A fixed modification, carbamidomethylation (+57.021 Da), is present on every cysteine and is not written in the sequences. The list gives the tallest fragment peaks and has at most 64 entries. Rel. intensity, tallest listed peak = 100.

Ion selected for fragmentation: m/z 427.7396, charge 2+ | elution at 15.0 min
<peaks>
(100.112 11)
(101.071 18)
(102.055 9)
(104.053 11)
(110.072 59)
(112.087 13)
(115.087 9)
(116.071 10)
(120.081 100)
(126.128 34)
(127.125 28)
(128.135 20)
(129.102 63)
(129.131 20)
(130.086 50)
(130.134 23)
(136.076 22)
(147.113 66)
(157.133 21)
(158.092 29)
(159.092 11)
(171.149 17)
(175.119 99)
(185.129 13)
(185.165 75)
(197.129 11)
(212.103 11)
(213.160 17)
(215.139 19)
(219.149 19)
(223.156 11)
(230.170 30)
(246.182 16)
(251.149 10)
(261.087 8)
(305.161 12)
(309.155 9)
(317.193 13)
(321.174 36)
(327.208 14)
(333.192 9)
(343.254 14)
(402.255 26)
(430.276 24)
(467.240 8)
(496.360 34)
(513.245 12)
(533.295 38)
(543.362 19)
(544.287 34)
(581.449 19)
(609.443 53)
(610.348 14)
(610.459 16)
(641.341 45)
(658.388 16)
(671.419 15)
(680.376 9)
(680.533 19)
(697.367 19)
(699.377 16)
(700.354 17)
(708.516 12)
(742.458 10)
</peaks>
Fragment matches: 104.05 M immonium | 110.07 H immonium | 112.09 R-NH3 immonium | 158.09 y1-NH3 | 175.12 y1 | 223.16 a2 | 251.15 b2 | 533.30 y4 | 680.38 b6
Best match: HLARMAR
Reliability: 45%
Other candidates: none
Precursor neutral mass: 853.465 Da

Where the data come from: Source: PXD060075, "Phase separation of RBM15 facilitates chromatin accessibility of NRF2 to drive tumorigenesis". Organism of origin: Homo sapiens. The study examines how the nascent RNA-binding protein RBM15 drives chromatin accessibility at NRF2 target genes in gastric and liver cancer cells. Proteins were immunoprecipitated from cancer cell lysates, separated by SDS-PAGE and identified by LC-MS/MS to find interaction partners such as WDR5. Sample conditions: extract: immunoprecipitate, in-gel digest. Proteins were digested with trypsin. MS/MS on Q Exactive, fragmentation by HCD.